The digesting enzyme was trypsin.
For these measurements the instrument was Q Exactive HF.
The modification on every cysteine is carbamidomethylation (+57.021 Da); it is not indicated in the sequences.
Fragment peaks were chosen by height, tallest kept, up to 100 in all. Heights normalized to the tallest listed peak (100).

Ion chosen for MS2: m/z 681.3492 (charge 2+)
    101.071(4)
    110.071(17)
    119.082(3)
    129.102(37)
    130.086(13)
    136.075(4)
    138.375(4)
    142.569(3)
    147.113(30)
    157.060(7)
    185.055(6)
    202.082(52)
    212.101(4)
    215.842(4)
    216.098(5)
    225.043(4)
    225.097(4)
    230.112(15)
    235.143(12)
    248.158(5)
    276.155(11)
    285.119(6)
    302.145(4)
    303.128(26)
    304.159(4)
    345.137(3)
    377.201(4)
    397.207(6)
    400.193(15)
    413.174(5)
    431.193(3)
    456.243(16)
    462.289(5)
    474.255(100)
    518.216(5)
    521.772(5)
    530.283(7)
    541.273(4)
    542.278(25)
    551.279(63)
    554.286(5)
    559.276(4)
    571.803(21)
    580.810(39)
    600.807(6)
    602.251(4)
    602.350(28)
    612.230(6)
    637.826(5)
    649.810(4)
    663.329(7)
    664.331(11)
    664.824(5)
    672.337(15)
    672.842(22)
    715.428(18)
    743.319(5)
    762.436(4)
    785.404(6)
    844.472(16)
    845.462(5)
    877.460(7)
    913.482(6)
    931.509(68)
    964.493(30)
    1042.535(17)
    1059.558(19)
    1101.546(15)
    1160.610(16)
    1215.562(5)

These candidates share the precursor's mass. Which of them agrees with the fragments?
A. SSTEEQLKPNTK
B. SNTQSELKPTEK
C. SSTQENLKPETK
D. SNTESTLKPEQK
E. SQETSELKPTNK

(B)

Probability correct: 99%
Assignments:
- immonium Q, 101.071
- y1-H2O, 129.102
- y1-NH3, 130.086
- y1, 147.113
- b2-NH3, 185.055
- b2, 202.082
- internal TQ-H2O, 212.101
- internal NT, 216.098
- internal TQ, 230.112
- y2, 276.155
- b3-H2O, 285.119
- b3, 303.128
- internal QSE, 345.137
- y3, 377.201
- b4-H2O, 413.174
- b4, 431.193
- y4-H2O, 456.243
- y4, 474.255
- b5, 518.216
- y9-NH3²⁺, 521.772
- y9²⁺, 530.283
- y10-H2O²⁺, 571.803
- y10²⁺, 580.810
- y5, 602.350
- y11²⁺, 637.826
- prec-H2O²⁺, 672.337
- prec-NH3²⁺, 672.842
- y6, 715.428
- b7-NH3, 743.319
- y7, 844.472
- y8-H2O, 913.482
- y8, 931.509
- y9-NH3, 1042.535
- y9, 1059.558
- y10, 1160.610
- b11, 1215.562
Probably mixed in: YVHSDGKDLTTK (2+), giving y2 248.158, b3 400.193, y4 462.289, b5 602.251, y7 762.436, y8 877.460, y9 964.493, y10 1101.546